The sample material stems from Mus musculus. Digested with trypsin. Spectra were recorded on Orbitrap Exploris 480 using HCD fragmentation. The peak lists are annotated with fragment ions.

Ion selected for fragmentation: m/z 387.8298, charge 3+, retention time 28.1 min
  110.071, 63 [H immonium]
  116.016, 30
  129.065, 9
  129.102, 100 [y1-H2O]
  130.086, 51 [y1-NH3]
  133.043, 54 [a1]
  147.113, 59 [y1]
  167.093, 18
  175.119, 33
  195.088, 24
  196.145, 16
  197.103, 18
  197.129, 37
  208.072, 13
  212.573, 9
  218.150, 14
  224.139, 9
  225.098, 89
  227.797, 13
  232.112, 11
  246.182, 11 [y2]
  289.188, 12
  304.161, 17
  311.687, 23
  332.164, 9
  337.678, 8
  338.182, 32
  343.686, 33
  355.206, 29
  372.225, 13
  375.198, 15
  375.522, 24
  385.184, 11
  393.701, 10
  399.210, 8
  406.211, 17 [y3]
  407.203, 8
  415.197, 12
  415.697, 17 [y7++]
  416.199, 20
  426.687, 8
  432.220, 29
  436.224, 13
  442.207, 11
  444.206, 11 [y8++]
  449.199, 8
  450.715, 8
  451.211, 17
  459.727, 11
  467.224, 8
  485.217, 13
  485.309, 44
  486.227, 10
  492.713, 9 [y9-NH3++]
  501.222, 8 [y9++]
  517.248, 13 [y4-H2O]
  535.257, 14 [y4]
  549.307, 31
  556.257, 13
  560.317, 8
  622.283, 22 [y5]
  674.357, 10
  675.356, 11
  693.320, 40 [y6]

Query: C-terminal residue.
Lysine [K].

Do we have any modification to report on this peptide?
Yes, list carbamidomethylation on C1 and carbamidomethylation on C8.

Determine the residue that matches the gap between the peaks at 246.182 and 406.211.
Between the peaks lies a gap of 160.029, matching cysteine (C) with carbamidomethylation, for which the residue mass is 160.031.

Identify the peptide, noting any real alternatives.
{"C(cam)NGHASEC(cam)VK": "99%"}
Apparently also in the isolation window: SHIM(ox)AAK (2+), giving y2 218.150, b2 225.098, y3 289.188, b3 338.182, y4 436.224, b4 485.217, y5 549.307, b5 556.257